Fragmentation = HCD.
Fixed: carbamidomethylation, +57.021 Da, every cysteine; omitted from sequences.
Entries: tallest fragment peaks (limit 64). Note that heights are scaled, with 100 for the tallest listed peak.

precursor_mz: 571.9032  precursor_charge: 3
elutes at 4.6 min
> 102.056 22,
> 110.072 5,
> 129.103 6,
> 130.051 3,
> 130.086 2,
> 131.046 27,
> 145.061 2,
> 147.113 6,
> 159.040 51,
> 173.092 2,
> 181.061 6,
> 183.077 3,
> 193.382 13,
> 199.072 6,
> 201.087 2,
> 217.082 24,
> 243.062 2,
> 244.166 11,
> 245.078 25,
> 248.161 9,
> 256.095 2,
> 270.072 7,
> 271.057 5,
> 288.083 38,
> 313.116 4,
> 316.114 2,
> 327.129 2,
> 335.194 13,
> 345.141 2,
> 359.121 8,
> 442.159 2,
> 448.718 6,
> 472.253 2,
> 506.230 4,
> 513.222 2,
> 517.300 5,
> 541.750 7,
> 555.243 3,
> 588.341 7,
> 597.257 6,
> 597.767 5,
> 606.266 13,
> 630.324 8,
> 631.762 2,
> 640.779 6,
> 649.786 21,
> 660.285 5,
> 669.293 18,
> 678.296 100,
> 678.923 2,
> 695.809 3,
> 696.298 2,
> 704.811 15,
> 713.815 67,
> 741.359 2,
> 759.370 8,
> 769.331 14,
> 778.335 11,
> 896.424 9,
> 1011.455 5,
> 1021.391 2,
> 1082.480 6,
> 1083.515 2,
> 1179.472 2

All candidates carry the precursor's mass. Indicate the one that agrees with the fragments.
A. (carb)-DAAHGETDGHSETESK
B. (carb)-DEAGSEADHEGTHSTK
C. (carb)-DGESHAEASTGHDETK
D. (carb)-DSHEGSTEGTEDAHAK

B

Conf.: near certain
Assignments: 147.113 is y1 | 248.161 is y2 | 335.194 is y3 | 472.253 is y4 | 630.324 is y6 | 759.370 is y7 | 896.424 is y8 | 448.718 is y8(2+) | 1011.455 is y9 | 506.230 is y9(2+) | 1082.480 is y10 | 541.750 is y10(2+) | 606.266 is y11(2+) | 649.786 is y12(2+) | 678.296 is y13(2+) | 713.815 is y14(2+) | 778.335 is y15(2+) | 159.040 is b1 | 288.083 is b2 | 359.121 is b3 | 129.103 is y1-H2O | 130.086 is y1-NH3 | 741.359 is y7-H2O | 640.779 is y12-H2O(2+) | 669.293 is y13-H2O(2+) | 704.811 is y14-H2O(2+) | 769.331 is y15-H2O(2+) | 270.072 is b2-H2O | 131.046 is a1 | 145.061 is GS internal | 173.092 is EA-CO internal | 183.077 is EA-H2O internal | 199.072 is SE-H2O internal | 201.087 is EA internal | 217.082 is SE internal | 316.114 is EAD internal | 345.141 is EAGS internal | 102.056 is imm E | 110.072 is imm H